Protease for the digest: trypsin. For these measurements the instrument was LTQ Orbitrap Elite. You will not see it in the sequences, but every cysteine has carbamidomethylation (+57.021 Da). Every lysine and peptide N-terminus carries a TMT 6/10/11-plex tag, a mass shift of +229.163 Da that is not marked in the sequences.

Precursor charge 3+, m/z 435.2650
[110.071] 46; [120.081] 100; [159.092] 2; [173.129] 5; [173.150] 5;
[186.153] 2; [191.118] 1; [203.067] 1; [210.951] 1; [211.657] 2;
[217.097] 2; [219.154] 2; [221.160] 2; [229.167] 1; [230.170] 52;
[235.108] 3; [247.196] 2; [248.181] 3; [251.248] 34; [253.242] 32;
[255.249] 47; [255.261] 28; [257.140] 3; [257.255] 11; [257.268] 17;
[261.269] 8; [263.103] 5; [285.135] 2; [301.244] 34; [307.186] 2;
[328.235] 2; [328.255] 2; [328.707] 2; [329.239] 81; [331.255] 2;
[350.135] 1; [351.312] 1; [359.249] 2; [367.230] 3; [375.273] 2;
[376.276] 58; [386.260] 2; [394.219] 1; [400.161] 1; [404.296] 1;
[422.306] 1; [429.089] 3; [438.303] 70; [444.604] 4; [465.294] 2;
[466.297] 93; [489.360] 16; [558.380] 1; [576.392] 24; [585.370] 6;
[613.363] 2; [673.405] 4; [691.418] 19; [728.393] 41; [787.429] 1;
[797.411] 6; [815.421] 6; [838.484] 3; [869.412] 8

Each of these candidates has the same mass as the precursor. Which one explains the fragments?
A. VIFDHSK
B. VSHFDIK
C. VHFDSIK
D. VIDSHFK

C, that is, VHFDSIK. Matched ions (b and y): 2 for A, 4 for B, 11 for C and 2 for D.

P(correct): 0.99
Fragment annotation: 110.071 imm H, 120.081 imm F, 203.067 internal DS, 230.170 whole tag, 235.108 internal FD-CO, 257.140 internal HF-CO, 263.103 internal FD, 285.135 internal HF, 301.244 a1, 307.186 b3²⁺, 329.239 b1, 350.135 internal FDS, 359.249 y1-NH3, 376.276 y1, 400.161 internal HFD, 438.303 a2, 466.297 b2, 489.360 y2, 558.380 y3-H2O, 576.392 y3, 585.370 a3, 613.363 b3, 673.405 y4-H2O, 691.418 y4, 728.393 b4, 787.429 a5, 797.411 b5-H2O, 815.421 b5, 838.484 y5